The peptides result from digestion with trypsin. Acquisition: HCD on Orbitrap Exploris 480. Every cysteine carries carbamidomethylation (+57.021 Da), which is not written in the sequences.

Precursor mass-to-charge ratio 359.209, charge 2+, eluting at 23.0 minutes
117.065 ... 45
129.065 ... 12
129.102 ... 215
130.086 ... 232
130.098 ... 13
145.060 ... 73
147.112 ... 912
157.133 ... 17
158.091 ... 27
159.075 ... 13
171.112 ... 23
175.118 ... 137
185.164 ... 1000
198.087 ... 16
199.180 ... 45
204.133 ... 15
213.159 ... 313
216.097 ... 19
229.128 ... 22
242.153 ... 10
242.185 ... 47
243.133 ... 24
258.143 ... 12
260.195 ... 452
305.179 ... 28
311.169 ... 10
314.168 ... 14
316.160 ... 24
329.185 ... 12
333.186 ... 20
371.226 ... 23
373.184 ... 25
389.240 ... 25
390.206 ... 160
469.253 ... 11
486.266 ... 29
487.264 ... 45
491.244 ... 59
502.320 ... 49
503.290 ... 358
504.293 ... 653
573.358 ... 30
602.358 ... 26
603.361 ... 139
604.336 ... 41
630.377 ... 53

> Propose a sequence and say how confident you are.
SGALELK
Estimated probability: 0.85
Other candidates: SGAIIEK 0.15

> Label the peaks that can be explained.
[(117.065, "a2"), (129.102, "y1-H2O"), (130.086, "y1-NH3"), (145.060, "b2"), (147.112, "y1"), (198.087, "b3-H2O"), (216.097, "b3"), (242.185, "y2-H2O"), (260.195, "y2"), (311.169, "b4-H2O"), (314.168, "int ALE"), (371.226, "y3-H2O"), (389.240, "y3"), (502.320, "y4"), (573.358, "y5"), (630.377, "y6")]